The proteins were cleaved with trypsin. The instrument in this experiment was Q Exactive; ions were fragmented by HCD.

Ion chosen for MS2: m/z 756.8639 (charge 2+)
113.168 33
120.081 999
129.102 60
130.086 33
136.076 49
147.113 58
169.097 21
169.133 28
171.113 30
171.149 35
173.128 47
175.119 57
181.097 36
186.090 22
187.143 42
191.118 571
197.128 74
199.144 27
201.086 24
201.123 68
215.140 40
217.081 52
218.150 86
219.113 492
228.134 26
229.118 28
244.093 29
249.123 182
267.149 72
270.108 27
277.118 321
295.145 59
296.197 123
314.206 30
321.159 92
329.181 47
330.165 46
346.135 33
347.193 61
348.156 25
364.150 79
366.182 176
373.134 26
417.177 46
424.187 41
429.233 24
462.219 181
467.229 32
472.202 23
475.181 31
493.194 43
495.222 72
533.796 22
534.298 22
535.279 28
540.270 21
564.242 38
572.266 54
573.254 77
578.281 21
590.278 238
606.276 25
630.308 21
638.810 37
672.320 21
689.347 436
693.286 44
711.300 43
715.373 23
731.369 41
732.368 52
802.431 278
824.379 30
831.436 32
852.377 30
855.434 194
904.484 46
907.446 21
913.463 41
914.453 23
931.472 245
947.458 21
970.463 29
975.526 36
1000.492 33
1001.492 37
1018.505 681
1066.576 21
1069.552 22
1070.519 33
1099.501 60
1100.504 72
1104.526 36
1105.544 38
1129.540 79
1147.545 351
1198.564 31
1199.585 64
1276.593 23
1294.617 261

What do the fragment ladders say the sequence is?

Converting the precursor at m/z 756.8639 (2+) to neutral mass gives 1511.713 Da.

We read the y series from the C-terminus, starting from water plus a proton (19.018):
y1 147.113: +128.095 = K
y2 218.150: +71.037 = A
y3 347.193: +129.043 = E
y4 462.219: +115.026 = D
y5 590.278: +128.059 = Q
y6 689.347: +99.069 = V
y7 802.431: +113.084 = L/I
y8 931.472: +129.041 = E
y9 1018.505: +87.033 = S
y10 1147.545: +129.040 = E
y11 1294.617: +147.072 = F
End of the y ladder to MH+: 218.10 = a gap (could be A + F, in either order)

Reading from the N-terminal end, the b series starts at a proton (1.007):
b2 219.113: +218.106 = a gap (could be A + F, in either order)
b3 366.182: +147.069 = F
b4 495.222: +129.040 = E
b6 711.300: +216.078 = a gap (could be C + L/I, or D + T, or E + S, in either order)
b7 824.379: +113.079 = L/I

What the steps support is {218.106}FESELVQDEAK; they leave the rest open. L = Leu or Ile.

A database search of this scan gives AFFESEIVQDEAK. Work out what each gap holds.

AF weighs 218.106, for the gap of 218.106.
Peptide mass: 1511.714 Da (calculated).

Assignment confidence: 99%
Assignments:
Imm-F: 120.08
y1-H2O: 129.10
y1-NH3: 130.09
y1: 147.11
a2: 191.12
internal-EA: 201.09
y2-NH3: 201.12
internal-ES: 217.08
y2: 218.15
b2: 219.11
internal-VQ: 228.13
internal-QD: 244.09
internal-FE-CO: 249.12
internal-FF-CO: 267.15
internal-FE: 277.12
internal-FF: 295.15
y3-H2O: 329.18
y3-NH3: 330.17
internal-FES-H2O: 346.14
y3: 347.19
internal-FES: 364.15
b3: 366.18
internal-QDE: 373.13
internal-FFE: 424.19
internal-SEIV: 429.23
y4: 462.22
a4: 467.23
internal-VQDE: 472.20
internal-FESE: 493.19
b4: 495.22
b5-H2O: 564.24
y5-H2O: 572.27
y5-NH3: 573.25
y5: 590.28
y11-H2O++: 638.81
y6-NH3: 672.32
y6: 689.35
b6-H2O: 693.29
b6: 711.30
y7: 802.43
b7: 824.38
y8-H2O: 913.46
y8-NH3: 914.45
y8: 931.47
y9-H2O: 1000.49
y9-H2O iso1: 1001.49
y9: 1018.51
y10-H2O: 1129.54
y10: 1147.55
y11: 1294.62